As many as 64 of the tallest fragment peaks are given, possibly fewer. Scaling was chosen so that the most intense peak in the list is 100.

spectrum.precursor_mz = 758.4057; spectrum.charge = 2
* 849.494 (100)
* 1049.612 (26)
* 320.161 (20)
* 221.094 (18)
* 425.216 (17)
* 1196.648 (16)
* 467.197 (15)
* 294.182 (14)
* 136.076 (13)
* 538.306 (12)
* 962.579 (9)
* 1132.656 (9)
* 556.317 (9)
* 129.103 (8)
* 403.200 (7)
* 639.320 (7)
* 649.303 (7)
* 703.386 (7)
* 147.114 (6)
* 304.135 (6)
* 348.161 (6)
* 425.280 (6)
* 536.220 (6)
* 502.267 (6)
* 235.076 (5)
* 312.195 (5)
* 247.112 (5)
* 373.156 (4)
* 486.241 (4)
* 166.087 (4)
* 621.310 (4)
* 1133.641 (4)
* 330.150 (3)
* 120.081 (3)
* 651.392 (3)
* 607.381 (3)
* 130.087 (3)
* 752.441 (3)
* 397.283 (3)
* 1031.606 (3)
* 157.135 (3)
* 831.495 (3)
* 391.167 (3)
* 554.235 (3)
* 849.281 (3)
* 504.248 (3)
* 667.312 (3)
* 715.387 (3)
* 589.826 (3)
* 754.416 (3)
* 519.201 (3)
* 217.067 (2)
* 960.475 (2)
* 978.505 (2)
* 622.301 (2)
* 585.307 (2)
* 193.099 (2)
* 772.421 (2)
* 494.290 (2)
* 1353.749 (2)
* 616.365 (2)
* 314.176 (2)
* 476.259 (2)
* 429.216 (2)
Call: YGVM(ox)SIPTLIMFK [0.99]
Modifications: oxidation on M4 | Formula: C71H114N14O18S2 | Precursor error: +6.0 ppm | Intensity explained: 81% | Precursor neutral mass: 1514.797 Da | Stretches of unproven order: Y1-G2, I10-M11
Ion assignments:
* 849.494 (100) "y7"
* 1049.612 (26) "y9"
* 320.161 (20) "b3"
* 221.094 (18) "b2"
* 425.216 (17) "unassigned"
* 1196.648 (16) "y10"
* 467.197 (15) "b4"
* 294.182 (14) "y2"
* 136.076 (13) "imm(Y)"
* 538.306 (12) "y4"
* 962.579 (9) "y8"
* 1132.656 (9) "y10-CH4SO"
* 556.317 (9) "int(PTLIM)"
* 129.103 (8) "y1-H2O"
* 403.200 (7) "b4-CH4SO"
* 639.320 (7) "a6"
* 649.303 (7) "b6-H2O"
* 703.386 (7) "int(PTLIMF)"
* 147.114 (6) "y1"
* 304.135 (6) "int(GVM(ox))"
* 348.161 (6) "int(M(ox)SI)"
* 425.280 (6) "int(IPTL)"
* 536.220 (6) "b5-H2O"
* 502.267 (6) "unassigned"
* 235.076 (5) "int(M(ox)S)"
* 312.195 (5) "int(IPT)"
* 247.112 (5) "int(VM(ox))"
* 373.156 (4) "unassigned"
* 486.241 (4) "unassigned"
* 166.087 (4) "unassigned"
* 621.310 (4) "unassigned"
* 1133.641 (4) "unassigned"
* 330.150 (3) "int(M(ox)SI-H2O)"
* 120.081 (3) "imm(F)"
* 651.392 (3) "y5"
* 607.381 (3) "unassigned"
* 130.087 (3) "y1-NH3"
* 752.441 (3) "y6"
* 397.283 (3) "unassigned"
* 1031.606 (3) "y9-H2O"
* 157.135 (3) "unassigned"
* 831.495 (3) "unassigned"
* 391.167 (3) "int(GVM(ox)S)"
* 554.235 (3) "b5"
* 849.281 (3) "unassigned"
* 504.248 (3) "unassigned"
* 667.312 (3) "b6"
* 715.387 (3) "unassigned"
* 589.826 (3) "y10-H2O++"
* 754.416 (3) "unassigned"
* 519.201 (3) "unassigned"
* 217.067 (2) "int(M(ox)S-H2O)"
* 960.475 (2) "unassigned"
* 978.505 (2) "b9"
* 622.301 (2) "unassigned"
* 585.307 (2) "unassigned"
* 193.099 (2) "a2"
* 772.421 (2) "unassigned"
* 494.290 (2) "unassigned"
* 1353.749 (2) "unassigned"
* 616.365 (2) "unassigned"
* 314.176 (2) "unassigned"
* 476.259 (2) "unassigned"
* 429.216 (2) "unassigned"

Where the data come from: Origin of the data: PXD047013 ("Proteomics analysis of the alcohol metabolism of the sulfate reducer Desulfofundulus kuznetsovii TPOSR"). The sample under study is from Desulfofundulus sp. TPOSR. Conditions of this sample: strain: TPOSR (DSM 110707); genome: GCF_011393055.1; material: cells; treatment: lactate (20 mM) as electron donor; time: mid-exponential phase. The peptides result from digestion with trypsin. Instrument: Orbitrap Exploris 480 (fragmentation by HCD).